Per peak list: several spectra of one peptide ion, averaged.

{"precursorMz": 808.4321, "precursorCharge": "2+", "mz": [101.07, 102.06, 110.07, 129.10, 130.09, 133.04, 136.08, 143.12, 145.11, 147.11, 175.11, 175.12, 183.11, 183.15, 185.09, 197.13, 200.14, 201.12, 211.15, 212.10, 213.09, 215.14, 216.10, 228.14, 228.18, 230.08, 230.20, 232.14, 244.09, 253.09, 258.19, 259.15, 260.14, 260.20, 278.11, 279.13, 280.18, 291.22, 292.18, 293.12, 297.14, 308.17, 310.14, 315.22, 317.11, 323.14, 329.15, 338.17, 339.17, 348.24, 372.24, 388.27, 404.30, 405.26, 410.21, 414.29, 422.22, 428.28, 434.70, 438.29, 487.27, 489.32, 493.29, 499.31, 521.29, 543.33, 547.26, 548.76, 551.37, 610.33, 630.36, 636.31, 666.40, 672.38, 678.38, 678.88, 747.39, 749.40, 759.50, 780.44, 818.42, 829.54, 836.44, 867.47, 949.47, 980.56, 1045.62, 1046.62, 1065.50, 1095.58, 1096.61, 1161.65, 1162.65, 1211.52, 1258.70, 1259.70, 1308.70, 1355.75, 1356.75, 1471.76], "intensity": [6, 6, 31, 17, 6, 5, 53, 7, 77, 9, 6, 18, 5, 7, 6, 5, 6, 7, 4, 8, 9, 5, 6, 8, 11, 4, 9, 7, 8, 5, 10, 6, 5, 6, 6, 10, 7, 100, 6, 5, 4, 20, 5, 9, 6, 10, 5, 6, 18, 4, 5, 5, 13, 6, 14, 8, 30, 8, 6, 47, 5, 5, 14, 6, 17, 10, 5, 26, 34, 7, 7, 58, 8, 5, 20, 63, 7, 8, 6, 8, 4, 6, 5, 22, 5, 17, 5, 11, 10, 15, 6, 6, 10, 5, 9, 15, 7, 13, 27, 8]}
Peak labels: y1 (291.22), y2 (438.29), y3 (551.37), y4 (666.40), y5 (780.44), y6 (867.47), y7 (980.56), y8 (1095.58), y10 (1308.70), b1 (308.17), b2 (422.22), b3 (521.29), b4 (636.31), b5 (749.40), b6 (836.44), b8 (1065.50), b6-18 (818.42), a1 (280.18), a3 (493.29), internal SND (317.11), internal NVD (329.15), Imm-Y (136.08), cleaved tag (145.11)
Candidates:
#1 [+144.1021]-YNVDISNDLFK[+144.1021] (near certain)
Modifications: an iTRAQ 4-plex tag on the N-terminus and an iTRAQ 4-plex tag on K11 | Calculated mass: 1614.8497 Da | Explained intensity: 45% | Cleavages seen: 10 of 10 | Order not fixed by the main ion series: none

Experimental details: Organism: Plasmodium falciparum. Method used for fragmentation: HCD.